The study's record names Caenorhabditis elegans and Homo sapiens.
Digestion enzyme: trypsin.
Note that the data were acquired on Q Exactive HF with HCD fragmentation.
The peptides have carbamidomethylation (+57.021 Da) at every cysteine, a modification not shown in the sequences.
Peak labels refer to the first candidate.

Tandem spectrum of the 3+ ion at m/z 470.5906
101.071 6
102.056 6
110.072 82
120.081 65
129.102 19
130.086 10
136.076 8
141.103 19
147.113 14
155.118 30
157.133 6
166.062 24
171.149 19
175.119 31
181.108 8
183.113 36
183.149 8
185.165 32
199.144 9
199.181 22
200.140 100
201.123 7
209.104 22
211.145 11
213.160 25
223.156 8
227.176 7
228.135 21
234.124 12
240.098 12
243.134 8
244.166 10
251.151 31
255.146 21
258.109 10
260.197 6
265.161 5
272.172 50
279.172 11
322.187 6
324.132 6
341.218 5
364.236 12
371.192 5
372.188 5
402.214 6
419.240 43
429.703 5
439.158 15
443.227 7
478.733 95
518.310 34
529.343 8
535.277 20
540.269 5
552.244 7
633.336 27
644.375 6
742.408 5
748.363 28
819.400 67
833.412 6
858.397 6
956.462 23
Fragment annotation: Imm-H (110.07); Imm-F (120.08); y_1 (175.12); internal HA-CO (181.11); internal LI-CO (199.18); a_2 (200.14); internal HA (209.10); internal IH-CO (223.16); internal LI (227.18); b_2 (228.14); internal IH (251.15); y_2-NH3 (255.15); y_2 (272.17); internal IHA (322.19); internal HAD (324.13); b_3 (341.22); internal IIH (364.24); y_3-NH3 (402.21); y_3 (419.24); internal HADD (439.16); y_8++ (478.73); y_4 (518.31); y_9++ (535.28); y_5 (633.34); y_6 (748.36); y_7 (819.40); y_8 (956.46)
Candidate sequences: {"NLIIHADDVFPR": "firm"}
Monoisotopic mass: 1408.7463 Da | Precursor mass error: +2.6 ppm | Intensity explained: 67% | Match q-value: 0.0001 | Organism: Caenorhabditis elegans